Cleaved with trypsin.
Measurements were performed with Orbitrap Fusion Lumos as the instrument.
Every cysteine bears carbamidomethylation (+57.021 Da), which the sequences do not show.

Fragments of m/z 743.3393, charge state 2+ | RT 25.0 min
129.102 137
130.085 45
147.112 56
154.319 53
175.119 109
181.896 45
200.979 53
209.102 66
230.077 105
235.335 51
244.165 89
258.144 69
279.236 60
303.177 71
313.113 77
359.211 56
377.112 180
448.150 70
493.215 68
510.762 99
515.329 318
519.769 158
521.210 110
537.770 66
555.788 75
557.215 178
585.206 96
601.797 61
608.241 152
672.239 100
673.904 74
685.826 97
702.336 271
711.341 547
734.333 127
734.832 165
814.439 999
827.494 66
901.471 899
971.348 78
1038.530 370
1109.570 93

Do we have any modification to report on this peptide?
Yes. To be listed: oxidation on M3.

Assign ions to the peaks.
175.119 (y1 +R), 303.177 (y2 +Q), 515.329 (y4 +LV), 814.439 (y7 +PSD), 901.471 (y8 +S), 1038.530 (y9 +H), 519.769 (y9 2+), 1109.570 (y10 +A), 685.826 (y12 2+ +NM(+15.99)), 230.077 (b2 +DN), 377.112 (b3 +M(+15.99)), 448.150 (b4 +A), 585.206 (b5 +H), 672.239 (b6 +S), 971.348 (b9 +PSD), 510.762 (y9-H2O 2+), 313.113 (b3-CH4SO), 521.210 (b5-CH4SO), 608.241 (b6-CH4SO), 557.215 (a5), 711.341 (prec-CH4SO 2+), 734.333 (prec-H2O 2+), 734.832 (prec-NH3 2+), 209.102 (AH internal)

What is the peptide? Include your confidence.
DNM(+15.99)AHSPSDLVQR (99%)

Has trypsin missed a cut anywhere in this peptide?
No missed cleavages.

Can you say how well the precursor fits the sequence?
The calculated m/z comes out at 743.3412, for an error of -2.5 ppm.

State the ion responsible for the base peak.
Peak at m/z 814.439, assigned y7: the last 7 residues (PSDLVQR), charge 1+.